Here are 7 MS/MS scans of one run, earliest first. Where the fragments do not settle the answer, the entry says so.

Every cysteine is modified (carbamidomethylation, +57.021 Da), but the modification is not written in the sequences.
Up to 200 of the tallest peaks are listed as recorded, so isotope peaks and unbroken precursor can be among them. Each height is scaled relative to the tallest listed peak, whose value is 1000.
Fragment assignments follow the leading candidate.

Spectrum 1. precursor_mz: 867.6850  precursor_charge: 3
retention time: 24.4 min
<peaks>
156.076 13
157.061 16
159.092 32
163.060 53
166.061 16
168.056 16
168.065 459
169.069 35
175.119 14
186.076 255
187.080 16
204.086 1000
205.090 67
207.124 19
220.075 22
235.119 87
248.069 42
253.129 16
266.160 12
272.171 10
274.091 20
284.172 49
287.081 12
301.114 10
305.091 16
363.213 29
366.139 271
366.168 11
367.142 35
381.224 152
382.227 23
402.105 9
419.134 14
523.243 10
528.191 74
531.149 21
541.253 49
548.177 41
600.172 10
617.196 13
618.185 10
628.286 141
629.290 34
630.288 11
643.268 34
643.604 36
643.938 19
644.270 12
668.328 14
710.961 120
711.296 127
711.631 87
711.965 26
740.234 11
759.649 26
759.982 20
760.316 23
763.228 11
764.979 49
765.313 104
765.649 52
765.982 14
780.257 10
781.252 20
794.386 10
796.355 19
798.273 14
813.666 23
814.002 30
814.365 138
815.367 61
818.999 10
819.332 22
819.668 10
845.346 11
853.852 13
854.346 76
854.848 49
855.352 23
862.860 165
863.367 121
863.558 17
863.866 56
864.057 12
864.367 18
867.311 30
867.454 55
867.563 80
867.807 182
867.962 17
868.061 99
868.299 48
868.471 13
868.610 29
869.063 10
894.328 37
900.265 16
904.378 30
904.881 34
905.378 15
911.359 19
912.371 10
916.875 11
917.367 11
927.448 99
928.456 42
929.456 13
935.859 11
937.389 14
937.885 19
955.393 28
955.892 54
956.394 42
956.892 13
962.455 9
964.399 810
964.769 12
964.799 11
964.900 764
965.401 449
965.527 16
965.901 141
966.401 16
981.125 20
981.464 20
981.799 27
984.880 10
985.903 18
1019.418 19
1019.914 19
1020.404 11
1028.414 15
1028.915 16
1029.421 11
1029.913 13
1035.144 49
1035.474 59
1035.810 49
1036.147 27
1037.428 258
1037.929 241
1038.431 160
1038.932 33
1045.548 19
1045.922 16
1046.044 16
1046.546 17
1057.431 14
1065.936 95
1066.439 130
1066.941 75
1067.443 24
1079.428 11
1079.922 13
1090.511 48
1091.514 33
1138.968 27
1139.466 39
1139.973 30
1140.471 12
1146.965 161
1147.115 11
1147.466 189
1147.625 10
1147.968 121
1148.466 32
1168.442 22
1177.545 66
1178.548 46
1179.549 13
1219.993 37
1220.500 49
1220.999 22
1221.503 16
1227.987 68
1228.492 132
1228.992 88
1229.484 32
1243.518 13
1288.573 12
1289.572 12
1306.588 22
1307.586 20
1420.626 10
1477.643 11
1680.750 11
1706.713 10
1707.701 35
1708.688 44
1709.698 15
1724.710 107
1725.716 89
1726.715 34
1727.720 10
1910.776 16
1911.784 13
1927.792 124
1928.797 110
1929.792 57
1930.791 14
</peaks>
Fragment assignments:
284.172  y2 +HK
381.224  y3 +P
541.253  y4 +C
628.286  y5 +S
814.365  y6 +W
927.448  y7 +L
1090.511  y8 +Y
1177.545  y9 +S
1306.588  y10 +E
1420.626  y11 +N
1477.643  y12 +G
248.069  b2 +CS
305.091  b3 +G
419.134  b4 +N
548.177  b5 +E
798.273  b7 +SY
911.359  b8 +L
266.160  y2-H2O
363.213  y3-H2O
523.243  y4-H2O
796.355  y6-H2O
1288.573  y10-H2O
1289.572  y10-NH3
287.081  b3-H2O
531.149  b5-NH3
617.196  b6-H2O
618.185  b6-NH3
781.252  b7-NH3
894.328  b8-NH3
1079.428  b9-H2O
220.075  a2
168.065  ox HexNAc-2H2O
186.076  ox HexNAc-H2O
204.086  ox HexNAc
366.139  ox HexHexNAc
528.191  ox Hex2HexNAc
643.268  Y1+++
710.961  Y2+++
759.649  Y2+Fuc+++
764.979  Y3+++
862.860  Y0++
964.399  Y1++
1037.428  Y1+Fuc++
1065.936  Y2++
1138.968  Y2+Fuc++
1146.965  Y3++
1227.987  Y4++
1724.710  Y0
1927.792  Y1
207.124  internal PH-CO
235.119  internal PH
301.114  internal GNE
159.092  imm. W
169.069  ox HexNAc-2H2O M+1
187.080  ox HexNAc-H2O M+1
205.090  ox HexNAc M+1
367.142  ox HexHexNAc M+1
382.227  y3 M+1
629.290  y5 M+1
630.288  y5 M+2
643.604  Y1+++ M+1
643.938  Y1+++ M+2
644.270  Y1+++ M+3
711.296  Y2+++ M+1
711.631  Y2+++ M+2
711.965  Y2+++ M+3
759.982  Y2+Fuc+++ M+1
760.316  Y2+Fuc+++ M+2
765.313  Y3+++ M+1
765.649  Y3+++ M+2
765.982  Y3+++ M+3
815.367  y6 M+1
863.367  Y0++ M+1
863.866  Y0++ M+2
864.367  Y0++ M+3
928.456  y7 M+1
929.456  y7 M+2
964.900  Y1++ M+1
965.401  Y1++ M+2
965.901  Y1++ M+3
1037.929  Y1+Fuc++ M+1
1038.431  Y1+Fuc++ M+2
1038.932  Y1+Fuc++ M+3
1066.439  Y2++ M+1
1066.941  Y2++ M+2
1067.443  Y2++ M+3
1091.514  y8 M+1
1139.466  Y2+Fuc++ M+1
1139.973  Y2+Fuc++ M+2
1140.471  Y2+Fuc++ M+3
1147.466  Y3++ M+1
1147.968  Y3++ M+2
1148.466  Y3++ M+3
1178.548  y9 M+1
1179.549  y9 M+2
1228.492  Y4++ M+1
1228.992  Y4++ M+2
1229.484  Y4++ M+3
1307.586  y10 M+1
1725.716  Y0 M+1
1726.715  Y0 M+2
1727.720  Y0 M+3
1928.797  Y1 M+1
1929.792  Y1 M+2
1930.791  Y1 M+3
Matches:
- CSGN(HexNAc2Hex2Fuc1)ESYLWSCPHK (prob. 90%)
Modifications: an N-glycan of composition HexNAc2Hex2Fuc1 on N4
Calculated monoisotopic mass: 2600.0306 Da

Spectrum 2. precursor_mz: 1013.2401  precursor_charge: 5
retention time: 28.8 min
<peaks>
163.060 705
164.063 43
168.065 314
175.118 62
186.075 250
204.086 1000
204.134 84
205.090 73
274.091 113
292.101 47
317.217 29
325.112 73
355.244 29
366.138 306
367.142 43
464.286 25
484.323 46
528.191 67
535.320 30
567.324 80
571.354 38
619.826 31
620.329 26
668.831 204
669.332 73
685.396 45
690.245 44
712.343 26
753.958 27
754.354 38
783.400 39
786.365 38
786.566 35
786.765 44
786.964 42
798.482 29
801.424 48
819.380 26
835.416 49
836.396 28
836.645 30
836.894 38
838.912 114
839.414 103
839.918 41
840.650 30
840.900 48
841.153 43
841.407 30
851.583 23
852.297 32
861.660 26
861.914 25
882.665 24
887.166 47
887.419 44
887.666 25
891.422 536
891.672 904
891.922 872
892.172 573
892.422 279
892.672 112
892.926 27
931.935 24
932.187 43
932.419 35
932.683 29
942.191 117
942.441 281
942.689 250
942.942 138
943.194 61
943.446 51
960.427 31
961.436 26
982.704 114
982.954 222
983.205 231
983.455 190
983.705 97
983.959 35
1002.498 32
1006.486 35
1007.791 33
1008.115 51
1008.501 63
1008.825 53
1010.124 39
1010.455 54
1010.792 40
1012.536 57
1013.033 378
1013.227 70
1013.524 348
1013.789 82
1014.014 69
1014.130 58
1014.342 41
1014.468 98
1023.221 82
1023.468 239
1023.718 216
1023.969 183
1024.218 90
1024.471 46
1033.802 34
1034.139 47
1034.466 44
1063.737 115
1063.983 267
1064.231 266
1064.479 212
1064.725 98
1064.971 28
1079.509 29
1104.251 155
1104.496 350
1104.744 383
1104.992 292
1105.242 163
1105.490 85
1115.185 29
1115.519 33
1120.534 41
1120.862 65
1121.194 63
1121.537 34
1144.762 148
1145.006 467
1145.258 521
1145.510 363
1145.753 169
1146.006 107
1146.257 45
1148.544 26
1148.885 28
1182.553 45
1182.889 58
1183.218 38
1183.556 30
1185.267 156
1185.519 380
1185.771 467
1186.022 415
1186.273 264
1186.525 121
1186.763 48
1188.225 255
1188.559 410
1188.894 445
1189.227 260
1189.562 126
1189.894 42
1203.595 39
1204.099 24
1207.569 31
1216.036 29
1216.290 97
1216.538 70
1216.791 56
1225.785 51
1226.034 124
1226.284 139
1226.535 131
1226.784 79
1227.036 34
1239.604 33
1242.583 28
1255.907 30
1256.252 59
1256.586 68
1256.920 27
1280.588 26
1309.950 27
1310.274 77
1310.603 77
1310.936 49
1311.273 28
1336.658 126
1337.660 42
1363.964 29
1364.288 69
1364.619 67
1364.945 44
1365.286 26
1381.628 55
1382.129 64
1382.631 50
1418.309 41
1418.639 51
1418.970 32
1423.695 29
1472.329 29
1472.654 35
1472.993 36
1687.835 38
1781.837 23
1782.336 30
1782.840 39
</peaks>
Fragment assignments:
204.134  y2 +GK
317.217  y3 +L
535.320  y5 +AF
801.424  y7 +HE
1079.509  y9 +YD
1207.569  y10 +Q
355.244  b3 +VVR
567.324  b5 +PD
783.400  b7 +SE
619.826  b11++
838.912  b15++
887.419  b16-NH3++
168.065  ox HexNAc-2H2O
186.075  ox HexNAc-H2O
204.086  ox HexNAc
366.138  ox HexHexNAc
528.191  ox Hex2HexNAc
753.958  Y2^5
786.365  Y3^5
840.650  Y0++++
891.422  Y1++++
942.191  Y2++++
982.704  Y3++++
1023.221  Y4++++
1063.737  Y5++++
1120.534  Y0+++
1188.225  Y1+++
1255.907  Y2+++
1363.964  Y4+++
205.090  ox HexNAc M+1
367.142  ox HexHexNAc M+1
620.329  b11++ M+1
786.566  Y3^5 M+1
786.765  Y3^5 M+2
786.964  Y3^5 M+3
839.414  b15++ M+1
839.918  b15++ M+2
840.900  Y0++++ M+1
841.153  Y0++++ M+2
841.407  Y0++++ M+3
891.672  Y1++++ M+1
891.922  Y1++++ M+2
892.172  Y1++++ M+3
942.441  Y2++++ M+1
942.689  Y2++++ M+2
942.942  Y2++++ M+3
982.954  Y3++++ M+1
983.205  Y3++++ M+2
983.455  Y3++++ M+3
1023.468  Y4++++ M+1
1023.718  Y4++++ M+2
1023.969  Y4++++ M+3
1063.983  Y5++++ M+1
1064.231  Y5++++ M+2
1064.479  Y5++++ M+3
1120.862  Y0+++ M+1
1121.194  Y0+++ M+2
1121.537  Y0+++ M+3
1188.559  Y1+++ M+1
1188.894  Y1+++ M+2
1189.227  Y1+++ M+3
1256.252  Y2+++ M+1
1256.586  Y2+++ M+2
1256.920  Y2+++ M+3
1364.288  Y4+++ M+1
1364.619  Y4+++ M+2
1364.945  Y4+++ M+3
Matches:
- VVRPDSELGERPPEDNQSFQYDHEAFLGK carrying about 1703 Da of N-glycan of unsettled composition (prob. 90%)

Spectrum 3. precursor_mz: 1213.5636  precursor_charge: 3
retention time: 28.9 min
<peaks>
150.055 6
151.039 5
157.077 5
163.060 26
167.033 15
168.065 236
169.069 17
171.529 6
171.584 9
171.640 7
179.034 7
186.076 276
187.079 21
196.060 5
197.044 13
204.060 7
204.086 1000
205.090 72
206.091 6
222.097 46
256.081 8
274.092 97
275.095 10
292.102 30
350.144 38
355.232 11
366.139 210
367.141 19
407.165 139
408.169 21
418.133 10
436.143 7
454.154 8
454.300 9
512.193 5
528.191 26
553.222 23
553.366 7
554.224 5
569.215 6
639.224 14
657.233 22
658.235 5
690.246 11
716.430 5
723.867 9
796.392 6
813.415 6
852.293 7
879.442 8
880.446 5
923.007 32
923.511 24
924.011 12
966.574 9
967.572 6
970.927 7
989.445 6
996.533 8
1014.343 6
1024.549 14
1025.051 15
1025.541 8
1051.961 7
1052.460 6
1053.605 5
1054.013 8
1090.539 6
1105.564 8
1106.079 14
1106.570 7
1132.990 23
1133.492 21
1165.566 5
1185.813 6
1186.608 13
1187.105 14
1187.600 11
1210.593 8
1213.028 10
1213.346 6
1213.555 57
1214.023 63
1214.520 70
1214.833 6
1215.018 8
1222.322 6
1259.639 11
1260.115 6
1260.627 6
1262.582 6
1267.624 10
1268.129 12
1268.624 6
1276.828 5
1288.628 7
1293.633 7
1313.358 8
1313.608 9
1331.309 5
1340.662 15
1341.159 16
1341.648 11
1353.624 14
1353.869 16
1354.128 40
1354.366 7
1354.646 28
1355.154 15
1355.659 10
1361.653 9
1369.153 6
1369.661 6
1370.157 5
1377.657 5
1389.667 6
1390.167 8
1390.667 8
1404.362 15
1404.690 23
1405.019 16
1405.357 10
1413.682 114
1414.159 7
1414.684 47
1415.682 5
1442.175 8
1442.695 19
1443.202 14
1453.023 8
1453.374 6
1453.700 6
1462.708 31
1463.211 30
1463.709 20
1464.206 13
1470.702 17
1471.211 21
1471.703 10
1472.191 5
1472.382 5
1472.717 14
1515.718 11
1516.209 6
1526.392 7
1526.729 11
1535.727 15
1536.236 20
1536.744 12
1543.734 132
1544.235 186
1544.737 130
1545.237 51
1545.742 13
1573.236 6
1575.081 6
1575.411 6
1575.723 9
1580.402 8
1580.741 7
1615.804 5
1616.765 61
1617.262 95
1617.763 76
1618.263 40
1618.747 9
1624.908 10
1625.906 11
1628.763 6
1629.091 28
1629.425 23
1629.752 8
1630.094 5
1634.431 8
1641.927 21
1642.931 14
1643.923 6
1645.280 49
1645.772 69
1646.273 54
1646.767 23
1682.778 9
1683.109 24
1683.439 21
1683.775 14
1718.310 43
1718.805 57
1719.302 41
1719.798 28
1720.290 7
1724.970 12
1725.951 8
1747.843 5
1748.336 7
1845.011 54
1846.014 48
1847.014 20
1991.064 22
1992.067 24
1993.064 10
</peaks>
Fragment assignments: nothing assigned
Matches: no reliable match

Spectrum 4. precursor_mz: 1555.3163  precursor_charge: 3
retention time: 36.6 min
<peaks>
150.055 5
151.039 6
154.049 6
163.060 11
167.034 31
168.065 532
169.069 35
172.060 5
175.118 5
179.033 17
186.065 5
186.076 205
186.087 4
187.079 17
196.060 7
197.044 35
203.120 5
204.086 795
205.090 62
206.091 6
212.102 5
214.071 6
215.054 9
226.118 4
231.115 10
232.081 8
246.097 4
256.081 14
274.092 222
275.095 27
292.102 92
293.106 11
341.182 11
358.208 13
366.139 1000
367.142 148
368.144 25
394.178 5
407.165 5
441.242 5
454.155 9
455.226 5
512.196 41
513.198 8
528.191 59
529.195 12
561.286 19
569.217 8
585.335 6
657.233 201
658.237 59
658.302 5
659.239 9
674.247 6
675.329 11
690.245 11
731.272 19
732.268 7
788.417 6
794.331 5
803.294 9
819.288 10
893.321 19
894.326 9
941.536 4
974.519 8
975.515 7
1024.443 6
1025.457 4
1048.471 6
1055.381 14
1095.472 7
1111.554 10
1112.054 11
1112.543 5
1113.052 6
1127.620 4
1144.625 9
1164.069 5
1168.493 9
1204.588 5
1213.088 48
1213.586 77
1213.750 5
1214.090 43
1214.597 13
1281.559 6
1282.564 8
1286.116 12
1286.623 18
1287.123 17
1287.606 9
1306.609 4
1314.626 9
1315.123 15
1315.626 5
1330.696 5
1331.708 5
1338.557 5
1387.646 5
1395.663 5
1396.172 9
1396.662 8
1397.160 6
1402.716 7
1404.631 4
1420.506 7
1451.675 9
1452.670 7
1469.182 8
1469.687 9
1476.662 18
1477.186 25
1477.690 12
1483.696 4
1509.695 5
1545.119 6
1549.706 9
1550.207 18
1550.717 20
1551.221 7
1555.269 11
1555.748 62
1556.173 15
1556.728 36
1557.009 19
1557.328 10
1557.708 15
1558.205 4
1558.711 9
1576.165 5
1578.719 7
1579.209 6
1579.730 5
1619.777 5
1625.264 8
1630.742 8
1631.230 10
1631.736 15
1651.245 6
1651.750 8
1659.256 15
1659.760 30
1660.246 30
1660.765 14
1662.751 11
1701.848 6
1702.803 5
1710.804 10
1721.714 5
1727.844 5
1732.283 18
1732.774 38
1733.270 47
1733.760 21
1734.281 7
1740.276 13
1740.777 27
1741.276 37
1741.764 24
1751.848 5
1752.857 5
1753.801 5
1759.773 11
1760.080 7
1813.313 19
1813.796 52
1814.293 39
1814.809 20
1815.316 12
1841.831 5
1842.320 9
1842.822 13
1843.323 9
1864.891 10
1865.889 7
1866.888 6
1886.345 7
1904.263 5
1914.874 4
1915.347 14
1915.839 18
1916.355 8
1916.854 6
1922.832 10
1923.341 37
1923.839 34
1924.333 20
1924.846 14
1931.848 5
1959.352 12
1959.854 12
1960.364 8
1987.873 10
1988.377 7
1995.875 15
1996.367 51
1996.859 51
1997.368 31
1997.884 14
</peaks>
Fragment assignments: nothing assigned
Matches: no confident match

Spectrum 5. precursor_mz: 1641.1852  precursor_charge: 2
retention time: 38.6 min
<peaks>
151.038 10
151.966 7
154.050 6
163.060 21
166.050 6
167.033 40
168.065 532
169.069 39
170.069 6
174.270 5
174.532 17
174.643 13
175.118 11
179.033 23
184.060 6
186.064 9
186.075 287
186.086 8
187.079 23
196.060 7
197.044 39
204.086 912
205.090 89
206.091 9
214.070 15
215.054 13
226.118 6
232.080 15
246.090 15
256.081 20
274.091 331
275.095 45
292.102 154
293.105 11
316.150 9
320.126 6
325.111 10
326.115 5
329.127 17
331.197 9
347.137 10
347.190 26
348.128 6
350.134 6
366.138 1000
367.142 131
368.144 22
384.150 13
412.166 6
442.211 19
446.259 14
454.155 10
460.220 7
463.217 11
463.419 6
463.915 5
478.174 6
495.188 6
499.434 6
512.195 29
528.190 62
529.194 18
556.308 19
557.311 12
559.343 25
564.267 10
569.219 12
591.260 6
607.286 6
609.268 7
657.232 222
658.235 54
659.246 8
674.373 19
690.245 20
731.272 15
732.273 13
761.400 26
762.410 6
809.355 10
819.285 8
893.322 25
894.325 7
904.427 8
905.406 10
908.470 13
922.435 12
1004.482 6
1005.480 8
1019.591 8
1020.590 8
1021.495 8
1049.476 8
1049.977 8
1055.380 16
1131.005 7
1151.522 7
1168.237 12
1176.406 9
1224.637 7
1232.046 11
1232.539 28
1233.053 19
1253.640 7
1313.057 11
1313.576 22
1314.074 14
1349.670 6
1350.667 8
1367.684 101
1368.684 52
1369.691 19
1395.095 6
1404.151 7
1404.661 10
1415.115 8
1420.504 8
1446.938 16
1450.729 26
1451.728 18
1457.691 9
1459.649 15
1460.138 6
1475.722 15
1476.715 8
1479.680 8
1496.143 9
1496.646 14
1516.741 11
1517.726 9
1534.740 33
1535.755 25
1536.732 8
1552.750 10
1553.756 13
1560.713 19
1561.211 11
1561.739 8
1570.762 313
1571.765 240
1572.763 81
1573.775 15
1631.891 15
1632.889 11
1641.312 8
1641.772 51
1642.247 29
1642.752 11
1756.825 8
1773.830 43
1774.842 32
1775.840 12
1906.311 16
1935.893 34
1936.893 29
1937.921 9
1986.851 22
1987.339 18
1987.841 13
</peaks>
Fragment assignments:
347.190  y3 +AEK
446.259  y4 +V
559.343  y5 +L
674.373  y6 +D
761.400  y7 +S
908.470  y8 +F
246.090  b2 +NM
347.137  b3 +T
809.355  b7
922.435  b8 +L
329.127  b3-H2O
442.211  b4-H2O
168.065  ox HexNAc-2H2O
186.075  ox HexNAc-H2O
204.086  ox HexNAc
274.091  ox NeuAc-H2O
292.102  ox NeuAc
366.138  ox HexHexNAc
528.190  ox Hex2HexNAc
657.232  ox HexHexNAcNeuAc
1367.684  Y0
1570.762  Y1
1773.830  Y2
1935.893  Y3
316.150  internal SDL
350.134  internal FSD
463.217  internal LFSD
169.069  ox HexNAc-2H2O M+1
187.079  ox HexNAc-H2O M+1
205.090  ox HexNAc M+1
206.091  ox HexNAc M+2
275.095  ox NeuAc-H2O M+1
293.105  ox NeuAc M+1
367.142  ox HexHexNAc M+1
368.144  ox HexHexNAc M+2
529.194  ox Hex2HexNAc M+1
658.235  ox HexHexNAcNeuAc M+1
762.410  y7 M+1
1368.684  Y0 M+1
1369.691  Y0 M+2
1571.765  Y1 M+1
1572.763  Y1 M+2
1573.775  Y1 M+3
1774.842  Y2 M+1
1775.840  Y2 M+2
1936.893  Y3 M+1
Matches:
- NMTLFSDLVAEK carrying about 1914 Da of N-glycan of unsettled composition (prob. 90%)

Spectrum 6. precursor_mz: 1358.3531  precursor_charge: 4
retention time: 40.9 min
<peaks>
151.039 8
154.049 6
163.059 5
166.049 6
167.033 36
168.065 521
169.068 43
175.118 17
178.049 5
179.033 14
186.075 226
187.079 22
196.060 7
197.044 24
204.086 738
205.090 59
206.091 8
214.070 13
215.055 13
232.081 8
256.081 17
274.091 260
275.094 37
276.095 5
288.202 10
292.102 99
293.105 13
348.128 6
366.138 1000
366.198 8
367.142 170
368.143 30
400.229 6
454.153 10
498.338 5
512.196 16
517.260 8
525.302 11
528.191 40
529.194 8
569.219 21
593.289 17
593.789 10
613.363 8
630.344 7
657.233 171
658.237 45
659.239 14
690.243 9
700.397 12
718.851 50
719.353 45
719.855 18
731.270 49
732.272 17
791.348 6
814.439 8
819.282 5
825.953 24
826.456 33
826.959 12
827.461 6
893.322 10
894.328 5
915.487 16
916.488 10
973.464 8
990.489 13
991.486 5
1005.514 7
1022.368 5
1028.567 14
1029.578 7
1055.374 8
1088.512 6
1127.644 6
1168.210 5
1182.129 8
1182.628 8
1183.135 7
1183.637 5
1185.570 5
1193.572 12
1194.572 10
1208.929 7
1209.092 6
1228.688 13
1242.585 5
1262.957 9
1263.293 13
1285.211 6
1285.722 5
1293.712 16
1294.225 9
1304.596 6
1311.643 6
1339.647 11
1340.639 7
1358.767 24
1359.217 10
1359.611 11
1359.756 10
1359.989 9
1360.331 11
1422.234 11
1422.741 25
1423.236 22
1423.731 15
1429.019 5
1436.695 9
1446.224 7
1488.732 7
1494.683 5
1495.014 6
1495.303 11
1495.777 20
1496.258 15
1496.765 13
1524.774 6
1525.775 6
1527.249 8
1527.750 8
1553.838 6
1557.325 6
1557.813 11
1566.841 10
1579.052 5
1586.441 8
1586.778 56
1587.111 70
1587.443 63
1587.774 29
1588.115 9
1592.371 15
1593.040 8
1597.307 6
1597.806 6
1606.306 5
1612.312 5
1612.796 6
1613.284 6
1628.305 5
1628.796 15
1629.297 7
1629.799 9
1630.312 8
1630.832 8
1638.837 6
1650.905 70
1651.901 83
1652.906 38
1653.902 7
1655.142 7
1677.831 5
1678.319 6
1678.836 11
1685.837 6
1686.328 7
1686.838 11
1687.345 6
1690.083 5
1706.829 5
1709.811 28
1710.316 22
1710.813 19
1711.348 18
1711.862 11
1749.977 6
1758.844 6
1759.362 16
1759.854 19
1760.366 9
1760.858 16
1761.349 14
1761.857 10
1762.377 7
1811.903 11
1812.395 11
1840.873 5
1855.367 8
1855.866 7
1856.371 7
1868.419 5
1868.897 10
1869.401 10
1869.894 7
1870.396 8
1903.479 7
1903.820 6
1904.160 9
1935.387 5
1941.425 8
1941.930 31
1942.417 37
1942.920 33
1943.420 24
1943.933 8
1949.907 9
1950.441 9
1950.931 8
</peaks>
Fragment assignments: nothing assigned
Matches: no reliable match

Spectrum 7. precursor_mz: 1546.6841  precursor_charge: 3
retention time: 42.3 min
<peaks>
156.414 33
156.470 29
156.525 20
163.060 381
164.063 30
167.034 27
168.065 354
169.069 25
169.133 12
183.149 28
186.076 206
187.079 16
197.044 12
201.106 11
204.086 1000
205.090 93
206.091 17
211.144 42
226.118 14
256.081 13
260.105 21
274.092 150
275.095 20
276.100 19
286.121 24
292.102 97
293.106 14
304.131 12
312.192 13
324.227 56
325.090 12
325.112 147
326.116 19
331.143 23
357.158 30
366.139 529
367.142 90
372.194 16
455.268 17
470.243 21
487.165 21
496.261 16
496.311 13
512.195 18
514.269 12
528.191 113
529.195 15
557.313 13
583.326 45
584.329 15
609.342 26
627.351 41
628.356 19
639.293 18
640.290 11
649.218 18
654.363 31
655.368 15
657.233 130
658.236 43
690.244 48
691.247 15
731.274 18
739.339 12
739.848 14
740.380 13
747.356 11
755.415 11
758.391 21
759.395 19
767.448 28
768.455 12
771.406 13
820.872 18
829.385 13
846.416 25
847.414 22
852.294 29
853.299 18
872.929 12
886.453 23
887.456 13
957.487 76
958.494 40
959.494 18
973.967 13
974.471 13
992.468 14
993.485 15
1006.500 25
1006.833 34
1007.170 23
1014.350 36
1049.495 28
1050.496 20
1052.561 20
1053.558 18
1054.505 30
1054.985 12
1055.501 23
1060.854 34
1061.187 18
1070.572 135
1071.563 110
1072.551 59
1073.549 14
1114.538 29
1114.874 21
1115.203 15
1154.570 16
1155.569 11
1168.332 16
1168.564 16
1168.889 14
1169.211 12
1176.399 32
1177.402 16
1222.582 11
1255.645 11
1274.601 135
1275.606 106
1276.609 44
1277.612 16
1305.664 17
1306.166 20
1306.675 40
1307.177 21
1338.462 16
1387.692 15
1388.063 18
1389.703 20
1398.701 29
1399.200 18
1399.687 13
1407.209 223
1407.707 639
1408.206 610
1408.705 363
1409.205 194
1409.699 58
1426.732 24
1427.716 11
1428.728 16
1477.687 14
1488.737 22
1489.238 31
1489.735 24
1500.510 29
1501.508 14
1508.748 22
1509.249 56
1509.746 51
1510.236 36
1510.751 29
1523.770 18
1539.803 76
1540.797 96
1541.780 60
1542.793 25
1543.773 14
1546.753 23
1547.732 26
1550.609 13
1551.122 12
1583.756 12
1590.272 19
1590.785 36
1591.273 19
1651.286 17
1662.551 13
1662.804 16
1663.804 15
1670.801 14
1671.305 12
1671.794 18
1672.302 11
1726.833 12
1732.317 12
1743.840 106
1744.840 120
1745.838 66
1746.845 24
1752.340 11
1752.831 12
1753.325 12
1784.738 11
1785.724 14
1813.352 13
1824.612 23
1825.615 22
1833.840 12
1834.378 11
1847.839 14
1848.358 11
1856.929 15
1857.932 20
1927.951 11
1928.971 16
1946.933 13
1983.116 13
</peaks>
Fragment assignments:
846.416  y8
627.351  b6
758.391  b7 +M
886.453  b8 +Q
957.487  b9 +A
1070.572  b10 +L
1426.732  b14
1539.803  b15 +L
1054.505  y10-NH3
286.121  b3-H2O
496.261  b5-H2O
609.342  b6-H2O
1052.561  b10-H2O
168.065  ox HexNAc-2H2O
186.076  ox HexNAc-H2O
204.086  ox HexNAc
274.092  ox NeuAc-H2O
292.102  ox NeuAc
366.139  ox HexHexNAc
512.195  ox HexHexNAcFuc
528.191  ox Hex2HexNAc
657.233  ox HexHexNAcNeuAc
1305.664  Y0++
1407.209  Y1++
1508.748  Y2++
1670.801  Y4++
183.149  internal PL-CO
211.144  internal PL
226.118  internal PQ
260.105  internal MQ
312.192  internal TPL
324.227  internal PLL
331.143  internal MQA
357.158  internal PMQ
455.268  internal PLLM
470.243  internal PMGAL
583.326  internal PLLMQ
639.293  internal PQGPMQ
654.363  internal PLLMQA
169.069  ox HexNAc-2H2O M+1
187.079  ox HexNAc-H2O M+1
205.090  ox HexNAc M+1
206.091  ox HexNAc M+2
275.095  ox NeuAc-H2O M+1
293.106  ox NeuAc M+1
367.142  ox HexHexNAc M+1
529.195  ox Hex2HexNAc M+1
584.329  internal PLLMQ M+1
628.356  b6 M+1
655.368  internal PLLMQA M+1
658.236  ox HexHexNAcNeuAc M+1
759.395  b7 M+1
847.414  y8 M+1
887.456  b8 M+1
958.494  b9 M+1
959.494  b9 M+2
1053.558  b10-H2O M+1
1055.501  y10-NH3 M+1
1306.166  Y0++ M+1
1306.675  Y0++ M+2
1307.177  Y0++ M+3
1407.707  Y1++ M+1
1408.206  Y1++ M+2
1408.705  Y1++ M+3
1509.249  Y2++ M+1
1509.746  Y2++ M+2
1510.236  Y2++ M+3
1540.797  b15 M+1
1671.305  Y4++ M+1
1671.794  Y4++ M+2
1672.302  Y4++ M+3
Matches:
- MATPLLMQALPMGALPQGPMQNATK carrying about 2028 Da of N-glycan of unsettled composition (prob. 90%)

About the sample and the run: Proteins were subjected to digestion with trypsin. These are HCD spectra.